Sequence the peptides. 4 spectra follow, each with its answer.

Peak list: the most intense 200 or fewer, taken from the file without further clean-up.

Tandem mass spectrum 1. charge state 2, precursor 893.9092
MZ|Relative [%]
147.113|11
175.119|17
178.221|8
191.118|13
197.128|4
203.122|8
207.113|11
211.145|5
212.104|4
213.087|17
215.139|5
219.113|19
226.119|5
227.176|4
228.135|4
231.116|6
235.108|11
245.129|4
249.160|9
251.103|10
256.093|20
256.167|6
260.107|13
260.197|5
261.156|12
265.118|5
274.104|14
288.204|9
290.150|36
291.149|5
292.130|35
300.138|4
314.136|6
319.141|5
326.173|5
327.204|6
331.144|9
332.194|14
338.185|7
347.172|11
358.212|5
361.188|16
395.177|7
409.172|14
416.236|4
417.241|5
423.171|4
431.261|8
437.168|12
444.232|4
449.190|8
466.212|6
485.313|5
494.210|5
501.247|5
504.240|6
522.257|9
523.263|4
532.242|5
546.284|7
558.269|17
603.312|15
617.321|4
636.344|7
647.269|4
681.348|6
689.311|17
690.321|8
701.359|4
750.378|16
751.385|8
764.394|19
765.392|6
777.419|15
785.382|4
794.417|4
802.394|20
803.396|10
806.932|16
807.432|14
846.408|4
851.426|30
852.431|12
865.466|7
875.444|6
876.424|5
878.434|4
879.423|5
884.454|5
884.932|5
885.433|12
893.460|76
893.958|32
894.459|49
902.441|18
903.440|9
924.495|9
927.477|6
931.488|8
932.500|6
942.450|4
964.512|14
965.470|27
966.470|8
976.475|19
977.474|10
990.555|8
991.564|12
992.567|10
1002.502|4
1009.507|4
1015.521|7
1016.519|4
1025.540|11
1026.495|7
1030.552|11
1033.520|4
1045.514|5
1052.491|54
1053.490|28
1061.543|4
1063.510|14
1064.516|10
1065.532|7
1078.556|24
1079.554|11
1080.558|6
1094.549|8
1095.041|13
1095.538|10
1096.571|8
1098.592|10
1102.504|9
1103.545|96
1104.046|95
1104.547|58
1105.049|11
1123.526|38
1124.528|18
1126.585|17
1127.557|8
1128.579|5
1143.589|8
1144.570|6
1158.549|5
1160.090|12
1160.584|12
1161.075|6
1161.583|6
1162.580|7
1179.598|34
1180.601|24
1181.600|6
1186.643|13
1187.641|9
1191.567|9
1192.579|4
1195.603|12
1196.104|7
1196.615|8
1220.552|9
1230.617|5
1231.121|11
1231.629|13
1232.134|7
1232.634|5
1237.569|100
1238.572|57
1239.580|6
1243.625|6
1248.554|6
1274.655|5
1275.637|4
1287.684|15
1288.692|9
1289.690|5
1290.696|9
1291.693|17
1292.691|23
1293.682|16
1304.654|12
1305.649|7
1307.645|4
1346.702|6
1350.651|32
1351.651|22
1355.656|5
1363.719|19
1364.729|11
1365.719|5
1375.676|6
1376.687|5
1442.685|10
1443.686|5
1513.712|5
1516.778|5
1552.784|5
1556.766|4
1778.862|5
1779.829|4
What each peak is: 175.119 y1 | 338.185 y2 | 501.247 y3 | 558.269 y4 | 689.311 y5 | 802.394 y6 | 1052.491 y8 | 1123.526 y9 | 1237.569 y10 | 1350.651 y11 | 1513.712 y12 | 274.104 b3 | 437.168 b4 | 1220.552 y10-NH3 | 256.093 b3-H2O | 532.242 b5-H2O | 647.269 b6-NH3 | 409.172 a4 | 803.396 y6 13C | 1053.490 y8 13C | 1124.528 y9 13C | 1238.572 y10 13C | 1239.580 y10 13C2 | 1351.651 y11 13C
ID: GTDYINASYIMGYYR
Reliability: very high
Modifications: none | From protein: Receptor-type tyrosine-protein phosphatase gamma (PTPRG, P23470) | Residues the ladder does not order: G1-D3, S8-Y9

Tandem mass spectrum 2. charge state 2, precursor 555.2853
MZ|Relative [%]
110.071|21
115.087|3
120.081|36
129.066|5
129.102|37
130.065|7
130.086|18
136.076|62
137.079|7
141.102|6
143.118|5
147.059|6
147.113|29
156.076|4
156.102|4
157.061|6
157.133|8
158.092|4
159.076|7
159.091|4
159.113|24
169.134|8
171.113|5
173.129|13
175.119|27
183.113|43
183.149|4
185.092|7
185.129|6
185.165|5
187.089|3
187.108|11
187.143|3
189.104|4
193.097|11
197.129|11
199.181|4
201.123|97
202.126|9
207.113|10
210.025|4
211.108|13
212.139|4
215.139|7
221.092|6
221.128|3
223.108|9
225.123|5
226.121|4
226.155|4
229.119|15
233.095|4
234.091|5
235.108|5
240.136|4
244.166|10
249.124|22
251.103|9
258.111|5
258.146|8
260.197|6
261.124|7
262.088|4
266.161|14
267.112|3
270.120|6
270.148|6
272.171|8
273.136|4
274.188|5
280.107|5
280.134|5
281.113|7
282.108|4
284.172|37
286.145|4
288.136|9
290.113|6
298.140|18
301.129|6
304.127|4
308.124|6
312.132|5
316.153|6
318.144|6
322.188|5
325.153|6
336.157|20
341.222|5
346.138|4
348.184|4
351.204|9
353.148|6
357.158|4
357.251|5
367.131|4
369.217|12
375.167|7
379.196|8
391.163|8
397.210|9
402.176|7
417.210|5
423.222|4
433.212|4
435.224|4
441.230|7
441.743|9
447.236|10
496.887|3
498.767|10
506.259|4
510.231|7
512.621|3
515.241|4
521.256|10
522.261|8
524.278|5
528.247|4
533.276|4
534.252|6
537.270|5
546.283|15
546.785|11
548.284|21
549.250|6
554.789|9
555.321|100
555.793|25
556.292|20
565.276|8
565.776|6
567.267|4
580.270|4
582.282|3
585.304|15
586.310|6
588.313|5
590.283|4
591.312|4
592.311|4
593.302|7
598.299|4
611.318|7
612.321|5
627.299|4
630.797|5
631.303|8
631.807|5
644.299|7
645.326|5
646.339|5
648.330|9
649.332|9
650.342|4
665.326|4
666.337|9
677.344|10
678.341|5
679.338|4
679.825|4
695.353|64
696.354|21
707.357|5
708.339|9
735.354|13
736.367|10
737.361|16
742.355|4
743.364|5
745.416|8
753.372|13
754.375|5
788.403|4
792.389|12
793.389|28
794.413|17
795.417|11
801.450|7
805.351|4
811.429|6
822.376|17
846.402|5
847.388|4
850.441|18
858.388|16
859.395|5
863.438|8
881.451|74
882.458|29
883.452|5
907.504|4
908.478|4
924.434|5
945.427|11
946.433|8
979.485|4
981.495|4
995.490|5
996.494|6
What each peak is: 147.113 y1 | 284.172 y2 | 447.236 y3 | 548.284 y4 | 695.353 y5 | 348.184 y5 2+ | 881.451 y7 | 441.230 y7 2+ | 229.119 b2 | 316.153 b3 | 129.102 y1-H2O | 130.086 y1-NH3 | 266.161 y2-H2O | 677.344 y5-H2O | 863.438 y7-H2O | 211.108 b2-H2O | 298.140 b3-H2O | 397.210 b4-H2O | 645.326 b6-H2O | 201.123 a2 | 546.283 precursor-H2O 2+ | 159.113 internal VS-CO | 187.108 internal VS | 221.128 internal FT-CO | 249.124 internal FT | 273.136 internal YH-CO | 301.129 internal YH | 402.176 internal TYH | 435.224 internal SVFT | 549.250 internal FTYH | 110.071 Imm-H | 120.081 Imm-F | 136.076 Imm-Y | 137.079 Imm-Y 13C | 202.126 a2 13C | 546.785 precursor-H2O 2+ 13C | 678.341 y5-H2O 13C | 696.354 y5 13C | 882.458 y7 13C
ID: EVSVFTYHK
Reliability: very high
Modifications: none | From protein: Phosphatidylinositol 4-phosphate 3-kinase C2 domain-containing subunit alpha (PIK3C2A, O00443) | Residues the ladder does not order: E1-V2

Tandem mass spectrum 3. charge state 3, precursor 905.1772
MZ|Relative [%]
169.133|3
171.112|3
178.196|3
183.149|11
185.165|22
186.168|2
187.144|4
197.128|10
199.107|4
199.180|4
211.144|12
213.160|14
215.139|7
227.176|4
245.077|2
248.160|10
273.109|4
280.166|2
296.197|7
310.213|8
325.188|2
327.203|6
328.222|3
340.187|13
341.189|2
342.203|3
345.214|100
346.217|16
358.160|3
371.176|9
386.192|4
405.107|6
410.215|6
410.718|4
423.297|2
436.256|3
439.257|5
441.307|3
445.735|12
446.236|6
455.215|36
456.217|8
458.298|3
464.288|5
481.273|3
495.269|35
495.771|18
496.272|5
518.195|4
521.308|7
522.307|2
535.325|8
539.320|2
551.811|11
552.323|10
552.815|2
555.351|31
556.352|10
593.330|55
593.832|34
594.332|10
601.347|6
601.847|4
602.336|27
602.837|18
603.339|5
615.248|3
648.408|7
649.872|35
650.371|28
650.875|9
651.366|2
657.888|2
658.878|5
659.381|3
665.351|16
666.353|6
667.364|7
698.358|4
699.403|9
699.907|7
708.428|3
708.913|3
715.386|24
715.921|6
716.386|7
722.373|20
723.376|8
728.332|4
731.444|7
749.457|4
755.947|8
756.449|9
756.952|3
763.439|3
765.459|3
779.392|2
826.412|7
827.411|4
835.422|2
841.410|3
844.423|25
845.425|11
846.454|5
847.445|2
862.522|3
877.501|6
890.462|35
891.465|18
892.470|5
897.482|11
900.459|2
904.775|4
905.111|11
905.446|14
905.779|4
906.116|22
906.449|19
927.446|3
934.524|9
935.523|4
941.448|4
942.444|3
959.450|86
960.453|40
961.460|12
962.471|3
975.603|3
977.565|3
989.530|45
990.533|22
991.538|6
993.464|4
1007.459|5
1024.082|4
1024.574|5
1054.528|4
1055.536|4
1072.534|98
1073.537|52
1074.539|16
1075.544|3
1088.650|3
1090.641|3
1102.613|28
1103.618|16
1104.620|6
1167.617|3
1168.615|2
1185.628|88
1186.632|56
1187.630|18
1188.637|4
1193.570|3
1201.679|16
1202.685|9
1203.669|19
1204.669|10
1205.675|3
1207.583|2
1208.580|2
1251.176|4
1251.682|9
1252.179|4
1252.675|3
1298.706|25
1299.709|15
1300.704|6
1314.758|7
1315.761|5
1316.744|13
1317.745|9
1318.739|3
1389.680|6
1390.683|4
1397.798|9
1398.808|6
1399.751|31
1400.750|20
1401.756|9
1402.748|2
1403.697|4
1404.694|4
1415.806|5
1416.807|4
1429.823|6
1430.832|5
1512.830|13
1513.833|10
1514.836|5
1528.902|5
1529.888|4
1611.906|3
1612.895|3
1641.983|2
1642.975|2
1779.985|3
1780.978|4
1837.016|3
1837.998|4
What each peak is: 248.160 y2 | 345.214 y3 | 458.298 y4 | 555.351 y5 | 715.386 y6 | 844.423 y7 | 959.450 y8 | 1072.534 y9 | 1185.628 y10 | 1298.706 y11 | 1399.751 y12 | 1512.830 y13 | 1611.906 y14 | 1779.985 y16 | 1837.016 y17 | 1024.082 y19 2+ | 1251.176 y23 2+ | 213.160 b2 | 310.213 b3 | 423.297 b4 | 667.364 b6 | 877.501 b8 | 934.524 b9 | 1102.613 b11 | 1201.679 b12 | 1314.758 b13 | 1415.806 b14 | 1528.902 b15 | 1641.983 b16 | 327.203 y3-H2O | 698.358 y6-NH3 | 826.412 y7-H2O | 941.448 y8-H2O | 1054.528 y9-H2O | 1167.617 y10-H2O | 1397.798 b14-H2O | 185.165 a2 | 171.112 internal LG | 183.149 internal IP-CO | 187.144 internal IT-CO | 197.128 internal IT-H2O | 199.107 internal PT | 199.180 internal LL-CO | 211.144 internal IP | 215.139 internal IT | 227.176 internal LL | 245.077 internal ED | 325.188 internal GPAV | 328.222 internal ITL | 340.187 internal PLE | 342.203 internal LLD | 358.160 internal LED | 371.176 internal C[+57.0215]PL | 405.107 internal DEC[+57.0215] | 436.256 internal PLGPA | 441.307 internal ITLL | 455.215 internal PLED | 518.195 internal LDEC[+57.0215] | 535.325 internal PLGPAV | 665.351 internal PLEDPL | 186.168 a2 13C | 341.189 internal PLE 13C | 346.217 y3 13C | 456.217 internal PLED 13C | 556.352 y5 13C | 666.353 internal PLEDPL 13C | 716.386 y6 13C | 827.411 y7-H2O 13C | 845.425 y7 13C | 935.523 b9 13C | 942.444 y8-H2O 13C | 960.453 y8 13C | 961.460 y8 13C2 | 962.471 y8 13C3 | 1055.536 y9-H2O 13C | 1073.537 y9 13C | 1074.539 y9 13C2 | 1075.544 y9 13C3 | 1103.618 b11 13C | 1104.620 b11 13C2 | 1168.615 y10-H2O 13C | 1186.632 y10 13C | 1187.630 y10 13C2 | 1188.637 y10 13C3 | 1202.685 b12 13C | 1251.682 y23 2+ 13C | 1252.179 y23 2+ 13C2 | 1252.675 y23 2+ 13C3 | 1299.709 y11 13C | 1300.704 y11 13C2 | 1315.761 b13 13C | 1398.808 b14-H2O 13C | 1400.750 y12 13C | 1401.756 y12 13C2 | 1402.748 y12 13C3 | 1416.807 b14 13C | 1513.833 y13 13C | 1514.836 y13 13C2 | 1642.975 b16 13C | 1780.978 y16 13C
ID: VIPLEDPLGPAVITLLLDEC[+57.0215]PLPTK
Reliability: very high
Modifications: carbamidomethylation on C20 | From protein: RING finger and SPRY domain-containing protein 1 (RSPRY1, Q96DX4) | Residues the ladder does not order: V1-I2, E5-D6, P7-L8, P10-A11, T24-K25

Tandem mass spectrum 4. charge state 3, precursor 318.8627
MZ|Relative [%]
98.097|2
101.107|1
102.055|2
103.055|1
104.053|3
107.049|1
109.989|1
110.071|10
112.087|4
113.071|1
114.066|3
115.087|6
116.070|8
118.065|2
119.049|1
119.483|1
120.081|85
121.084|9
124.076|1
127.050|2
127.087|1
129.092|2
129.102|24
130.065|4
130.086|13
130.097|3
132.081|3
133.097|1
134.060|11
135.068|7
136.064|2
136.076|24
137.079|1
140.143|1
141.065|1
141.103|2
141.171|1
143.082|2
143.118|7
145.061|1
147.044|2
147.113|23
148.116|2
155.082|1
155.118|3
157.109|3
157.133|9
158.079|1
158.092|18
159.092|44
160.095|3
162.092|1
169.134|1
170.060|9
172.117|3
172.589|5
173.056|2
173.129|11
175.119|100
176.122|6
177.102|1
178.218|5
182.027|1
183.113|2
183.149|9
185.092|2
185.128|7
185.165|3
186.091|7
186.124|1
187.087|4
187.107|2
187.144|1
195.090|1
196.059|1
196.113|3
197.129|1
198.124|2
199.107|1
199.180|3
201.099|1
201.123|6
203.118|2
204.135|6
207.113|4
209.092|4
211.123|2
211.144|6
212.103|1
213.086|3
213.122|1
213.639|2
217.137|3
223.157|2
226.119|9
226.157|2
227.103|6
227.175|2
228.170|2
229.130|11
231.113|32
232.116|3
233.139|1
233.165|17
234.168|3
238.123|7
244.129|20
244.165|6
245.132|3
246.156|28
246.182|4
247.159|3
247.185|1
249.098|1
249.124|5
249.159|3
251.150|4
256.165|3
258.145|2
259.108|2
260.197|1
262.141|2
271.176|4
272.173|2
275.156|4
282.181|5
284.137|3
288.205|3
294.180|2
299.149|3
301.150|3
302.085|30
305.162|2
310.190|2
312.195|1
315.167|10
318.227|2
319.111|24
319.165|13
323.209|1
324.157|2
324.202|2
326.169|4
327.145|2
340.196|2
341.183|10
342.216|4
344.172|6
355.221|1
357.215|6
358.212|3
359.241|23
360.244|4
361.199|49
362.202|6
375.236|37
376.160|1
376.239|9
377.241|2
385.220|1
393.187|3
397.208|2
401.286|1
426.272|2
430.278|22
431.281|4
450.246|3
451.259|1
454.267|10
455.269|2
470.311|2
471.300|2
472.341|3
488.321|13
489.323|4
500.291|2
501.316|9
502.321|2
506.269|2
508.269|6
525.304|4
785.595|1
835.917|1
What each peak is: 175.119 y1 | 246.156 y2 | 359.241 y3 | 430.278 y4 | 501.316 y5 | 244.129 b2 | 341.183 b3 | 454.267 b4 | 525.304 b5 | 355.221 b7 2+ | 157.109 y1-H2O | 158.092 y1-NH3 | 229.130 y2-NH3 | 342.216 y3-NH3 | 226.119 b2-H2O | 227.103 b2-NH3 | 324.157 b3-NH3 | 162.092 b3-H2O 2+ | 101.107 a1 | 426.272 a4 | 256.165 internal LAA | 282.181 internal PLA | 326.169 internal DPL | 397.208 internal DPLA | 112.087 Imm-R-NH3 | 176.122 y1 13C | 245.132 b2 13C | 247.159 y2 13C | 360.244 y3 13C | 431.281 y4 13C | 455.269 b4 13C | 502.321 y5 13C
ID: KDPLAALAR
Reliability: very high
Modifications: none | From protein: Cytospin-B (SPECC1, Q5M775) | Residues the ladder does not order: K1-D2

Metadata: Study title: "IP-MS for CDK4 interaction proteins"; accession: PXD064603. Species: Homo sapiens. Conditions of this sample: strain: HEK-293T; material: cells; genotype: Flag empty vector; treatment: anti-Flag immunoprecipitation; time: 48 h after transfection; extract: Flag M2-agarose pull-down, SDS-PAGE. Digestion: trypsin. The spectra come from Orbitrap Fusion Lumos, and fragmentation was by HCD.